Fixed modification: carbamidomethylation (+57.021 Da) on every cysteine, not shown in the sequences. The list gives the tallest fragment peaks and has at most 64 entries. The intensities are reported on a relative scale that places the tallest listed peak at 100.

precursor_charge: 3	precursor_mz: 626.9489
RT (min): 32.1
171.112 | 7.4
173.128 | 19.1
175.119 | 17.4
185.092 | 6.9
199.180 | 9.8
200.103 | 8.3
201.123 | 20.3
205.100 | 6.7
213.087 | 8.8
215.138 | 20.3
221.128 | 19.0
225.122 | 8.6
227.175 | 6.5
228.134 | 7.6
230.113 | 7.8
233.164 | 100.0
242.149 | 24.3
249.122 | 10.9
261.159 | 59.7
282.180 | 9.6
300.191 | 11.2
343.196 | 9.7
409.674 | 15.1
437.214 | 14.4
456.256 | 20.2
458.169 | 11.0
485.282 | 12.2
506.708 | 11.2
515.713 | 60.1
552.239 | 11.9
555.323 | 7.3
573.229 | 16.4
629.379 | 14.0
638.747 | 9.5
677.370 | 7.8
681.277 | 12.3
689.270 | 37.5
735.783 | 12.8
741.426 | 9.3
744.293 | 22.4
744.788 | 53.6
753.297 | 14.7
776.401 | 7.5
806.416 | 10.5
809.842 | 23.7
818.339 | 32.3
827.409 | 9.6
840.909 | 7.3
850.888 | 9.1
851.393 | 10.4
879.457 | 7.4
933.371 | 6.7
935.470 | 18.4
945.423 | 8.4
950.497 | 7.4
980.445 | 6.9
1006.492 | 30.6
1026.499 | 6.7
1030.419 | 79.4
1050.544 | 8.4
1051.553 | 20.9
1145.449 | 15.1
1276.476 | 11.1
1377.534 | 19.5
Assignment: LFIQTMDPDHEDRFD
Conf.: confident
Mods: none
Theoretical neutral mass: 1877.8254 Da
Bonds covered: 11 of 14
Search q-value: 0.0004
Observed mass: 1877.825 Da
Residues whose order the peaks leave open: L1-F2, R13-D15
Explained peaks: 233.164 (a2), 1030.419 (y8), 515.713 (y8++), 261.159 (b2), 744.788 (y12-NH3++), 689.270 (y11++), 818.339 (y6), 242.149 (internal IQ), 809.842 (y13++), 744.293 (y12-H2O++), 1377.534 (y11), 573.229 (y9++), 1145.449 (y9), 409.674 (y6++), 753.297 (y12++), 437.214 (y3), 681.277 (y5), 552.239 (y4), 506.708 (y8-H2O++), 1276.476 (y10), 343.196 (internal IQT), 638.747 (y10++), 213.087 (internal DP), 230.113 (internal QT), 185.092 (internal DP-CO), 933.371 (y7)

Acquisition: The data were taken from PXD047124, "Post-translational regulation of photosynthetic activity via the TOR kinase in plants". Species sampled: Nicotiana benthamiana. Conditions of this sample: material: leaf; treatment: AZD-8055 (TOR inhibitor); dose: 10 µM. The digestion used trypsin. The instrument was Q Exactive, and the fragmentation method was HCD.